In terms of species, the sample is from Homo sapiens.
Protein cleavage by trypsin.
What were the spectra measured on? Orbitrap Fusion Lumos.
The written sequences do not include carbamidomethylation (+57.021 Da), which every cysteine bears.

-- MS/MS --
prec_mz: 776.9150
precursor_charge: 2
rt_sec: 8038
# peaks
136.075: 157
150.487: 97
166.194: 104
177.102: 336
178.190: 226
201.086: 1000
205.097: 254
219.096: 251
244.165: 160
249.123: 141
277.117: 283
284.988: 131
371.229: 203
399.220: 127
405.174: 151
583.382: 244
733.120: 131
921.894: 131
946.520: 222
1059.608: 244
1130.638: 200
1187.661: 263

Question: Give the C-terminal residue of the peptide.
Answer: A (alanine).

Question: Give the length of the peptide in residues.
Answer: Number of residues: 14.

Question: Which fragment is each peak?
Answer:
177.102,int GF-CO
201.086,y2-H2O
205.097,int GF
219.096,y2
249.123,int FE-CO
277.117,int FE
371.229,b3
405.174,y4-H2O
583.382,b5
946.520,b8
1059.608,b9
1130.638,b10
1187.661,b11

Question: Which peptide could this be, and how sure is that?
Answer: LKEIVTN(+0.98)FLAGFEA
How sure: probable

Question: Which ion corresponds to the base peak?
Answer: The ion y2-H2O gives the peak at m/z 201.086; it corresponds to the last 2 residues (EA), charge 1+ after loss of water.